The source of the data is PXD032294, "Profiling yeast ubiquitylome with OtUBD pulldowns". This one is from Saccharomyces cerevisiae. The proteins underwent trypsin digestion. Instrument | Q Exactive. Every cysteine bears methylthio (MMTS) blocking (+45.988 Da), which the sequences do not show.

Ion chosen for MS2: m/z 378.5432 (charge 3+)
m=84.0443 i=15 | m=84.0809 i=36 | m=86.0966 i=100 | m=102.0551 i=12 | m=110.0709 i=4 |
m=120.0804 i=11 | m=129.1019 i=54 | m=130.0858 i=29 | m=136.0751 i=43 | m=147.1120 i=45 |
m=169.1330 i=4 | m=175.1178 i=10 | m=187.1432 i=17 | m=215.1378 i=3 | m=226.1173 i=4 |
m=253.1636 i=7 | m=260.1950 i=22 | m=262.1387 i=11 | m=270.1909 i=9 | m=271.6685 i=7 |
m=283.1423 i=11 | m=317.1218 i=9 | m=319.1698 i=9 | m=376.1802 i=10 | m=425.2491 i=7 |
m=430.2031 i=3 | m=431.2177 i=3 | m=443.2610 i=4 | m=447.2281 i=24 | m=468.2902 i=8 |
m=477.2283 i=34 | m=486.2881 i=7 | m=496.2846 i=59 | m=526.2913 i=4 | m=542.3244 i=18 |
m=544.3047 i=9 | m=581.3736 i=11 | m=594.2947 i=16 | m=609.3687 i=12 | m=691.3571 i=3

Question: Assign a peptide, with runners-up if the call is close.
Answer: SNKITITNDK
Confidence: confident

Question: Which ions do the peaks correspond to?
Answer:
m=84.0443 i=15 ? | m=84.0809 i=36 immonium K-17 | m=86.0966 i=100 immonium L/I | m=102.0551 i=12 ? | m=110.0709 i=4 ? |
m=120.0804 i=11 ? | m=129.1019 i=54 y1-18 | m=130.0858 i=29 y1-17 | m=136.0751 i=43 ? | m=147.1120 i=45 y1 |
m=169.1330 i=4 ? | m=175.1178 i=10 ? | m=187.1432 i=17 ? | m=215.1378 i=3 ? | m=226.1173 i=4 ? |
m=253.1636 i=7 ? | m=260.1950 i=22 ? | m=262.1387 i=11 y2 | m=270.1909 i=9 ? | m=271.6685 i=7 ? |
m=283.1423 i=11 ? | m=317.1218 i=9 ? | m=319.1698 i=9 ? | m=376.1802 i=10 y3 | m=425.2491 i=7 b4-18 |
m=430.2031 i=3 ? | m=431.2177 i=3 ? | m=443.2610 i=4 b4 | m=447.2281 i=24 ? | m=468.2902 i=8 ? |
m=477.2283 i=34 y4 | m=486.2881 i=7 ? | m=496.2846 i=59 ? | m=526.2913 i=4 b5-18 | m=542.3244 i=18 ? |
m=544.3047 i=9 b5 | m=581.3736 i=11 ? | m=594.2947 i=16 ? | m=609.3687 i=12 ? | m=691.3571 i=3 y6

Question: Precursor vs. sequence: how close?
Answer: The expected m/z is 378.5435, making the error -0.9 ppm.